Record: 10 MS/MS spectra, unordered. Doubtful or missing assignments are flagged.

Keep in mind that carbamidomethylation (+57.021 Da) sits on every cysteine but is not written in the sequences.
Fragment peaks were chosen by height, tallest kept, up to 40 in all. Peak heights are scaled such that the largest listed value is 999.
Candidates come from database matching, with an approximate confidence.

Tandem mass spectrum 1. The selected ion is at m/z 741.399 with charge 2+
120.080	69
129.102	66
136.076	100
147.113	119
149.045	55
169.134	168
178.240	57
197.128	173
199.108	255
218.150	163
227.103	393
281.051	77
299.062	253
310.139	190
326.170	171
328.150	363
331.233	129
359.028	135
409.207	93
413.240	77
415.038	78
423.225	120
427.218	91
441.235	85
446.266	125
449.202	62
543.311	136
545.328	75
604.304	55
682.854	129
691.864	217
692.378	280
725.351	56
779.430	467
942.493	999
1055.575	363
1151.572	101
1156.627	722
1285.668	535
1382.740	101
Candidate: VPETIYSFVDLAK - very strong
Bond coverage: 11 of 12 | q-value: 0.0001 | Protein: Tenascin-like isoform X1 (LOC113507201, A0A7E5WYC5) | Neutral mass: 1480.783 Da
Explained peaks: 147.11 [y1 +K]; 218.15 [y2 +A]; 331.23 [y3 +L]; 446.27 [y4 +D]; 545.33 [y5 +V]; 779.43 [y7 +SF]; 942.49 [y8 +Y]; 1055.58 [y9 +I]; 1156.63 [y10 +T]; 1285.67 [y11 +E]; 691.86 [y12++ +P]; 197.13 [b2 +VP]; 326.17 [b3 +E]; 427.22 [b4 +T]; 1151.57 [b10]; 129.10 [y1-H2O]; 682.85 [y12-H2O++]; 409.21 [b4-H2O]; 169.13 [a2]; 199.11 [internal PE-CO]; 227.10 [internal PE]; 310.14 [internal PET-H2O]; 328.15 [internal PET]; 441.24 [internal PETI]; 449.20 [internal SFVD]; 120.08 [imm F]; 136.08 [imm Y]

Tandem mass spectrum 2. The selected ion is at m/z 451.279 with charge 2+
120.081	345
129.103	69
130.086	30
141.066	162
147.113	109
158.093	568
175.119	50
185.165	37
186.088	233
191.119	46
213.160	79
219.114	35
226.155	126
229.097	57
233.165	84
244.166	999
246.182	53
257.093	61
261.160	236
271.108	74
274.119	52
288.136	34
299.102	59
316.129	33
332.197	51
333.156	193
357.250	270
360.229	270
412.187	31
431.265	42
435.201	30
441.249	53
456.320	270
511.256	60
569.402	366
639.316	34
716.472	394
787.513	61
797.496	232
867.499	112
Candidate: NAFIVLPK - very strong
Bond coverage: 7 of 7 | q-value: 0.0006 | Protein: Large ribosomal subunit protein uL23m (LOC113503410, A0A7E5WKE2) | Neutral mass: 900.543 Da
Explained peaks: 147.11 [y1 +K]; 244.17 [y2 +P]; 357.25 [y3 +L]; 456.32 [y4 +V]; 569.40 [y5 +I]; 716.47 [y6 +F]; 787.51 [y7 +A]; 186.09 [b2 +NA]; 333.16 [b3 +F]; 129.10 [y1-H2O]; 130.09 [y1-NH3]; 226.16 [y2-H2O]; 316.13 [b3-NH3]; 158.09 [a2]; 185.17 [internal IV-CO]; 191.12 [internal AF-CO]; 213.16 [internal IV]; 219.11 [internal AF]; 233.17 [internal FI-CO]; 261.16 [internal FI]; 332.20 [internal AFI]; 360.23 [internal FIV]; 431.27 [internal AFIV]; 120.08 [imm F]

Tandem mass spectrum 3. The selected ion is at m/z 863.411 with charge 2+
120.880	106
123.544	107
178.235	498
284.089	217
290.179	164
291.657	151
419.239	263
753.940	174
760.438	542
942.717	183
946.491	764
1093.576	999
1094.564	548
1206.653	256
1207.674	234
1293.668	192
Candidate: EGDMSLFADVLEPFR - strong
Bond coverage: 6 of 14 | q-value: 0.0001 | Protein: Mitotic spindle assembly checkpoint protein MAD1 (LOC113504159, A0A7E5WPQ0) | Neutral mass: 1724.807 Da
Explained peaks: 419.24 [y3 +PFR]; 760.44 [y6 +VLE]; 946.49 [y8 +AD]; 1093.58 [y9 +F]; 1206.65 [y10 +L]; 1293.67 [y11 +S]; 284.09 [b3-H2O]

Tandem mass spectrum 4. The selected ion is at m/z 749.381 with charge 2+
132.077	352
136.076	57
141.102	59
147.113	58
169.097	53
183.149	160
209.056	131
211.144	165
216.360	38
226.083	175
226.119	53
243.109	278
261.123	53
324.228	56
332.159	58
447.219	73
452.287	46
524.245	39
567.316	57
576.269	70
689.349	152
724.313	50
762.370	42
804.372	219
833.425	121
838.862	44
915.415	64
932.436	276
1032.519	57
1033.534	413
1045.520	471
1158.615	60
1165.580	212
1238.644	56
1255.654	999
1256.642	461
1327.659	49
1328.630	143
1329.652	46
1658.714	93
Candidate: NQPLLQDIENGEK - very strong
Bond coverage: 10 of 12 | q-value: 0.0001 | Neutral mass: 1496.747 Da
Explained peaks: 147.11 [y1 +K]; 447.22 [y4 +NGE]; 576.27 [y5 +E]; 689.35 [y6 +I]; 804.37 [y7 +D]; 932.44 [y8 +Q]; 1045.52 [y9 +L]; 1158.62 [y10 +L]; 1255.65 [y11 +P]; 243.11 [b2 +NQ]; 1165.58 [b10]; 915.42 [y8-NH3]; 1238.64 [y11-NH3]; 226.08 [b2-NH3]; 1033.53 [b9-H2O]; 183.15 [internal PL-CO]; 211.14 [internal PL]; 226.12 [internal QP]; 324.23 [internal PLL]; 452.29 [internal QPLL]; 567.32 [internal PLLQD]

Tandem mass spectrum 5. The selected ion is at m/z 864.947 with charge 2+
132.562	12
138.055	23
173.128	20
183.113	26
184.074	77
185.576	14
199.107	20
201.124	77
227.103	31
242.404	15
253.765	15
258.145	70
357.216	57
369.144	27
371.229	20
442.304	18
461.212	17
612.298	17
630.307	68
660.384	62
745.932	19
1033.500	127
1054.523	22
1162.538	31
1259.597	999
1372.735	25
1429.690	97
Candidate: VTVGLPEEEDAALVMR - strong
Bond coverage: 7 of 15 | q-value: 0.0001 | Protein: Uncharacterized protein LOC113505117 isoform X1 (LOC113505117, A0A7E5WTG4) | Neutral mass: 1727.879 Da
Explained peaks: 660.38 [y6]; 1033.50 [y9 +EED]; 1162.54 [y10 +E]; 1259.60 [y11 +P]; 630.31 [y11++]; 1429.69 [y13 +GL]; 201.12 [b2 +VT]; 357.22 [b4 +VG]; 183.11 [b2-H2O]; 173.13 [a2]; 199.11 [internal PE-CO]; 227.10 [internal PE]; 258.15 [internal TVG]; 371.23 [internal TVGL]

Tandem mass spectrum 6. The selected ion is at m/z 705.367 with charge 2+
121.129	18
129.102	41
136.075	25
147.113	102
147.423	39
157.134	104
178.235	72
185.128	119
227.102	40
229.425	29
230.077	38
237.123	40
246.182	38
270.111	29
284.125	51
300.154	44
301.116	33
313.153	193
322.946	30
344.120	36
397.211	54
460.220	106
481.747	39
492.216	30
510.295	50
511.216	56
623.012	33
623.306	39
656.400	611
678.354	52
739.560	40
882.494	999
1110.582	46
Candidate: IADNNPEPADLIK - strong
Bond coverage: 5 of 12 | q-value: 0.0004 | Protein: Ankyrin repeat, SAM and basic leucine zipper domain-containing protein 1 (LOC113508366, A0A7E5X3Z6) | Neutral mass: 1408.719 Da
Explained peaks: 147.11 [y1 +K]; 656.40 [y6]; 882.49 [y8 +PE]; 1110.58 [y10 +NN]; 185.13 [b2 +IA]; 300.15 [b3 +D]; 129.10 [y1-H2O]; 511.22 [b5-NH3]; 157.13 [a2]; 227.10 [internal PE]; 230.08 [internal DN]; 284.13 [internal PAD]; 301.12 [internal ADN]; 344.12 [internal DNN]; 397.21 [internal PADL]; 510.30 [internal PADLI]; 623.31 [internal PEPADL]

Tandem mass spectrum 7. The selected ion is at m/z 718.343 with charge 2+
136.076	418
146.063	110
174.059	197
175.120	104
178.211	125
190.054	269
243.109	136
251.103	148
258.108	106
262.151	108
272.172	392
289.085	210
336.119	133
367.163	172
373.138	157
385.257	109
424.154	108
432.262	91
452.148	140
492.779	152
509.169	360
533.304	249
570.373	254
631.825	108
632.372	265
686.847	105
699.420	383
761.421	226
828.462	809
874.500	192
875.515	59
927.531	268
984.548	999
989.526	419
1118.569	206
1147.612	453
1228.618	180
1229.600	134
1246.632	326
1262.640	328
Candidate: (+42.01)-M(+15.99)QEDLEVTGISR - very strong
Bond coverage: 10 of 11 | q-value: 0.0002 | Neutral mass: 1434.671 Da
Explained peaks: 175.12 [y1 +R]; 262.15 [y2 +S]; 432.26 [y4 +GI]; 533.30 [y5 +T]; 632.37 [y6 +V]; 761.42 [y7 +E]; 874.50 [y8 +L]; 989.53 [y9 +D]; 1118.57 [y10 +E]; 1246.63 [y11 +Q]; 190.05 [b1 +(+42.01)-M(+15.99)]; 1228.62 [y11-H2O]; 1229.60 [y11-NH3]; 373.14 [internal QED]

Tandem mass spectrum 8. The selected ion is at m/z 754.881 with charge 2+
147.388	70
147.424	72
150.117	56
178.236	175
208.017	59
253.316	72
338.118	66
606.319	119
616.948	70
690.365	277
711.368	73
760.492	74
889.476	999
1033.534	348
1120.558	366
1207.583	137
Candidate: ISTSSGSPSVASSSVR - strong
Bond coverage: 5 of 15 | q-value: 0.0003 | Protein: Uncharacterized protein LOC113495269 isoform X1 (LOC113495269, A0A7E5VN75) | Neutral mass: 1507.747 Da
Explained peaks: 606.32 [y6]; 889.48 [y9 +PSV]; 1033.53 [y11 +GS]; 1120.56 [y12 +S]; 1207.58 [y13 +S]

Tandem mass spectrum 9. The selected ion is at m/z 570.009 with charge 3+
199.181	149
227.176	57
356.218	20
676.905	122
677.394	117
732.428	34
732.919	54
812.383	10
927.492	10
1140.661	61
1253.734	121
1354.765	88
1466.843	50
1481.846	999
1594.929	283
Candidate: LLEVLSGERLPRPTK - strong
Bond coverage: 4 of 14 | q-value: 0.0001 | Neutral mass: 1707.005 Da
Explained peaks: 1253.73 [y11]; 676.91 [y12++ +V]; 1481.85 [y13 +E]; 1594.93 [y14 +L]; 227.18 [b2 +LL]; 356.22 [b3 +E]; 732.43 [y13-H2O++]; 732.92 [y13-NH3++]; 199.18 [a2]

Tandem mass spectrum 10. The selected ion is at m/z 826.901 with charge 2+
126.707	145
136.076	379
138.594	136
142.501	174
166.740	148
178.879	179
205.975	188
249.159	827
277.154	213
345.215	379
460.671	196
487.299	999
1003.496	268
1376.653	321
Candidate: YLGSTQLACEGQPTK - weak
Neutral mass: 1651.787 Da
Explained peaks: 345.22 [y3 +PTK]; 1003.50 [y9]; 1376.65 [y13]; 277.15 [b2 +YL]; 249.16 [a2]; 136.08 [imm Y]

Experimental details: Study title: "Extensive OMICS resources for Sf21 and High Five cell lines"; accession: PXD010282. Species listed for the study: Spodoptera frugiperda and Trichoplusia ni. Protease for the digest: trypsin. Processing: isotope clusters collapsed and converted to charge 1; other peaks left as measured.